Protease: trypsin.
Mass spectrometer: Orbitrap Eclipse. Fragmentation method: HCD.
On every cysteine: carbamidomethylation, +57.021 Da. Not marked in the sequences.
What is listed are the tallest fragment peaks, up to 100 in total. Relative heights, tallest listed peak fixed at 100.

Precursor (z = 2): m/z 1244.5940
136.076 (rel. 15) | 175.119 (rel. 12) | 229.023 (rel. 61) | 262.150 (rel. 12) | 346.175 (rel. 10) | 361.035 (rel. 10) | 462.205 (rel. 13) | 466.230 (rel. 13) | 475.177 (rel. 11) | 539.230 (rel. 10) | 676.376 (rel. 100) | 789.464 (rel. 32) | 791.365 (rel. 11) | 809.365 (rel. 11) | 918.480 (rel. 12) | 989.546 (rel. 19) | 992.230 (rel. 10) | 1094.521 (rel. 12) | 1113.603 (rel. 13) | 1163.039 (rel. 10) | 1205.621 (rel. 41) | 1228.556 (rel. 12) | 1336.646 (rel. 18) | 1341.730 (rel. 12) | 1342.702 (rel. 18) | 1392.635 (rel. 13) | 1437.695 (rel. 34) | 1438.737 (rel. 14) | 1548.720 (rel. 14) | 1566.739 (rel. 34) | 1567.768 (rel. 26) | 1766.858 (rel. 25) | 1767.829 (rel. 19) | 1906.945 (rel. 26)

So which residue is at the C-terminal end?
Arginine, i.e. R.

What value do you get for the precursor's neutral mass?
Computed: 2487.173 Da. Method: (m/z − 1.00728) × 2.

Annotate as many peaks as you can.
175.119 y1
262.150 y2
676.376 y6
789.464 y7
989.546 y9
1205.621 y11
1336.646 y12
1437.695 y13
1566.739 y14
1766.858 y16
809.365 b8
1548.720 y14-H2O
346.175 b3-H2O
791.365 b8-H2O
136.076 immonium Y

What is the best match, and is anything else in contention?
LSYASAESLETMSEAELPLGFSR
Match probability: 99%
Alternatives: none

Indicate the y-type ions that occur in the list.
y1, y2, y6, y7, y9, y11, y12, y13, y14 and y16.

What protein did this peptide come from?
SRC kinase signaling inhibitor 1 (SRCIN1, Q9C0H9), residues 136 to 158.

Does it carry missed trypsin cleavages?
Zero missed sites.

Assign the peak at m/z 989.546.
At m/z 989.546: y9, corresponding to the last 9 residues (AELPLGFSR), charge 1+.